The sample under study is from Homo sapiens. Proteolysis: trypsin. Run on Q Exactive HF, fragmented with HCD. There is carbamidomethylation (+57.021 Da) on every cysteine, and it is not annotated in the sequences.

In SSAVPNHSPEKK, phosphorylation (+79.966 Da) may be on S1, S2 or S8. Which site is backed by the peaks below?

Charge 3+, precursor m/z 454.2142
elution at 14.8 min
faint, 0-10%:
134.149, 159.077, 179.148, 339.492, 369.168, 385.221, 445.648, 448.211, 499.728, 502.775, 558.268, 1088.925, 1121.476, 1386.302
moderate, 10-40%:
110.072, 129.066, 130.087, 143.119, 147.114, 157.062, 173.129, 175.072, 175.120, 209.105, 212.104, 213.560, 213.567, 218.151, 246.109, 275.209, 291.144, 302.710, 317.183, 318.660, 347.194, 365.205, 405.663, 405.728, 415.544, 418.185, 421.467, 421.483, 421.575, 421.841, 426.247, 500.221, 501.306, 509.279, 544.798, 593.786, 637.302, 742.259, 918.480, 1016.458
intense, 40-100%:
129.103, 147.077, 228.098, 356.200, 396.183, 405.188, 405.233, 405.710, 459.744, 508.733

The site is S8: SSAVPNHS[Phospho]PEKK. The modification must be on S8, not on S2, to fit b2 at 175.072, b3 at 246.109 and y8^2+ at 508.733. Compatible with b2 at 175.072, b3 at 246.109 and y8^2+ at 508.733: S8. Not compatible: S1.

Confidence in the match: very high, 99%
Marked peaks: 508.733 [y8^2+]; 459.744 [y8-H3PO4^2+]; 129.103 [y1-H2O]; 147.077 [a2]; 228.098 [b3-H2O]; 147.114 [y1]; 175.072 [b2]; 544.798 [y10-H3PO4^2+]; 246.109 [b3]; 1016.458 [y8]; 110.072 [Imm-H]; 509.279 [y9-H3PO4^2+]; 157.062 [b2-H2O]; 130.087 [y1-NH3]; 275.209 [y2]; 501.306 [y4]; 500.221 [y8-NH3^2+]; 918.480 [y8-H3PO4]; 593.786 [y10^2+]; 637.302 [y11^2+]; 742.259 [int(PNHS[Phospho]PE)]; 448.211 [precursor-H2O^3+]; 499.728 [y8-H2O^2+]; 558.268 [y9^2+]